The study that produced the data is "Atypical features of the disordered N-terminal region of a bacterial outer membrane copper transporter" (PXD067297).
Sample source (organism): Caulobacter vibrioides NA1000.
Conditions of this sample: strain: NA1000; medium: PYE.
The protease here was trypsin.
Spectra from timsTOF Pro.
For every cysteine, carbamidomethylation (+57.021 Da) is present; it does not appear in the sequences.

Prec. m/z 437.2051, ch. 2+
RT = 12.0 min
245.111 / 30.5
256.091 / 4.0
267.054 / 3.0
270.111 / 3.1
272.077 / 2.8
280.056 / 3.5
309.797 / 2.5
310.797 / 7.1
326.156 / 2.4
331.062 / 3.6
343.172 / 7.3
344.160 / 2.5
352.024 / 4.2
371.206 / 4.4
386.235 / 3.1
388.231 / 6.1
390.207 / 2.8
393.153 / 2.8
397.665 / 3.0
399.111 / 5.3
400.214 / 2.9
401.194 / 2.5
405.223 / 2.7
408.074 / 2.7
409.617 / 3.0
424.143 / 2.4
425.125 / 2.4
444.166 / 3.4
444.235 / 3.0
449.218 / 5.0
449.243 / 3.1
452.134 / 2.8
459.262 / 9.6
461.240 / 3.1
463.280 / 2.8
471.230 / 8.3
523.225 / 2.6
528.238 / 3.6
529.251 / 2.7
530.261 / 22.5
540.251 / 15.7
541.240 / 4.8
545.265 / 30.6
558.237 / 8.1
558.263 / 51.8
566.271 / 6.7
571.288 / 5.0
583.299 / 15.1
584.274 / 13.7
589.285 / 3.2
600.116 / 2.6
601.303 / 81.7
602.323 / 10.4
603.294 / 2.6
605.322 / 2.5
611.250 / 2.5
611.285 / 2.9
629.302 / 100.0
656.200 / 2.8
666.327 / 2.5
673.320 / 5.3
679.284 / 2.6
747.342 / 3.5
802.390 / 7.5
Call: RADGASAPE
Confidence in the match: 95%
Modified residues: none; Theoretical neutral mass: 872.3988 Da; Share of listed intensity explained: 52%; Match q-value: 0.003; Organism: Caulobacter vibrioides; Neutral mass: 872.396 Da; Termini: one end was not made by the enzyme; Order not fixed by the main ion series: R1-D3, G4-A5, P8-E9
Explained peaks: y2 245.11 | b3 343.17 | b5 471.23 | b6-H2O 540.25 | b6-NH3 541.24 | b6 558.26 | a7 601.30 | b7-H2O 611.29 | b7 629.30